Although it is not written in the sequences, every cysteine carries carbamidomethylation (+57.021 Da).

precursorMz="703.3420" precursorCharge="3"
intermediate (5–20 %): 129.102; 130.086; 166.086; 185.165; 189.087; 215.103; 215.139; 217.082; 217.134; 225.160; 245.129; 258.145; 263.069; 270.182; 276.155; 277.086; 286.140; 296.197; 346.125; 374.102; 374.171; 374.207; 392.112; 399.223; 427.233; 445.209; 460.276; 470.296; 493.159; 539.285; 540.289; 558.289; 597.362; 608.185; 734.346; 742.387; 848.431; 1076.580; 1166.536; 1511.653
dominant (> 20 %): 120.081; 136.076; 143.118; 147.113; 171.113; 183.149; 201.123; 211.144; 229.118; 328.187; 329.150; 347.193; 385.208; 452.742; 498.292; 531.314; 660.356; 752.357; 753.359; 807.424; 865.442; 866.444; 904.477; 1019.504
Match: GLVDLVSEEM[+15.9949]DPFEALAEK (0.99)
PTMs: oxidation on M10 | Molecular formula: C92H146N20O34S | Calculated mass: 2107.0031 Da | Precursor error: +0.5 ppm | Share of listed intensity explained: 66% | Bonds covered: 15 of 18 | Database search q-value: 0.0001 | Source protein: 2-hydroxyacyl-CoA dehydratase (GQ588_12615, A0A857DJ96) | Neutral mass: 2107.004 Da | Order taken from the database: G1-L2, S7-E9
Peak assignments: F immonium (120.081) | y1-H2O (129.102) | y1-NH3 (130.086) | a2 (143.118) | y1 (147.113) | b2 (171.113) | internal-SE-CO (189.087) | internal-DL-CO (201.123) | internal-VD (215.103) | internal-SE (217.082) | internal-PF-CO (217.134) | internal-DL (229.118) | internal-PF (245.129) | y2-H2O (258.145) | internal-M[+15.9949]D (263.069) | b3 (270.182) | y2 (276.155) | internal-EM[+15.9949] (277.086) | internal-LVD (328.187) | internal-SEE (346.125) | y3 (347.193) | internal-EM[+15.9949]D-H2O (374.102) | internal-PFE (374.171) | b4 (385.208) | internal-EM[+15.9949]D (392.112) | internal-PFEA (445.209) | y8++ (452.742) | y4 (460.276) | a5 (470.296) | internal-SEEM[+15.9949] (493.159) | b5 (498.292) | y5 (531.314) | internal-PFEAL (558.289) | b6 (597.362) | y6 (660.356) | y7 (807.424) | y8 (904.477) | y9 (1019.504) | y10 (1166.536) | y13 (1511.653)

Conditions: Sample organism: Dehalobacter restrictus. Digestion protease: trypsin. Instrument: Orbitrap Exploris 480 (fragmentation by HCD).